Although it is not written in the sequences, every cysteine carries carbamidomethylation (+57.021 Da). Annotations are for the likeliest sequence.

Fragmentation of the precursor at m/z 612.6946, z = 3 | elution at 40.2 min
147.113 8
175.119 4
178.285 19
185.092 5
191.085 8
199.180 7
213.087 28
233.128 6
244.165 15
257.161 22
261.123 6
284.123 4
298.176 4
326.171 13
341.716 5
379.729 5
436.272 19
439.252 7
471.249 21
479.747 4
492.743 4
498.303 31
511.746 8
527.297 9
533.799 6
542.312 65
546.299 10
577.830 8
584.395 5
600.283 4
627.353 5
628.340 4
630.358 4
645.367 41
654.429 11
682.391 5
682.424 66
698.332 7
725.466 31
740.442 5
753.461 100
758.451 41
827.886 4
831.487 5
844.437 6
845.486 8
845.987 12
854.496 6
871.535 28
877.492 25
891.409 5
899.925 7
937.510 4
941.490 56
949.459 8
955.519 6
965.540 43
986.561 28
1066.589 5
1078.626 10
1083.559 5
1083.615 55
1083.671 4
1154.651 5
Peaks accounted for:
147.11  y1 +K
546.30  y4 +RNE
645.37  y5 +V
758.45  y6 +I
379.73  y6 2+
871.54  y7 +I
436.27  y7 2+
986.56  y8 +D
1083.62  y9 +P
542.31  y9 2+
1154.65  y10 +A
577.83  y10 2+
498.30  b4
682.42  b6 +LA
341.72  b6 2+
753.46  b7 +A
965.54  b9 +PD
1078.63  b10 +I
845.49  b15 2+
627.35  y5-H2O
628.34  y5-NH3
740.44  y6-H2O
1066.59  y9-NH3
533.80  y9-NH3 2+
831.49  y15-H2O 2+
654.43  a6
725.47  a7
185.09  PD-CO internal
213.09  PD internal
284.12  APD internal
326.17  PDI internal
439.25  PDII internal
845.99  b15 2+ M+1
Putative peptide: RLLDLAAPDIIVRNEK
Est. probability: 0.99
Not ruled out: none in contention
Formula: C81H142N24O24
Calculated mass: 1835.0629 Da
Share of listed intensity explained: 71%
Cleavages seen: 9 of 15
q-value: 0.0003
Species: Escherichia coli
Measured neutral mass: 1835.062 Da

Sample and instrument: Material from Escherichia coli was analysed. Anti-FLAG pulldown with TEV elution; sulfo-SDA crosslinking (50-1000 µM) with UV stimulation at 365 nm; LysC/trypsin digestion; Superdex peptide SEC fractionation; nanoLC on 50 cm EASY-Spray C18; Orbitrap Fusion Lumos DDA with HCD; xiSEARCH. The sample: run type: fraction series; strain: K12; material: affinity pull-down eluate from cell lysate; genotype: SPA-tagged yacL; treatment: anti-FLAG pull-down, bait YacL; extract: sulfo-SDA crosslinked tryptic peptides, peptide size exclusion fraction; fraction: SEC fraction 08. The protease used was trypsin. The data come from Orbitrap Fusion Lumos.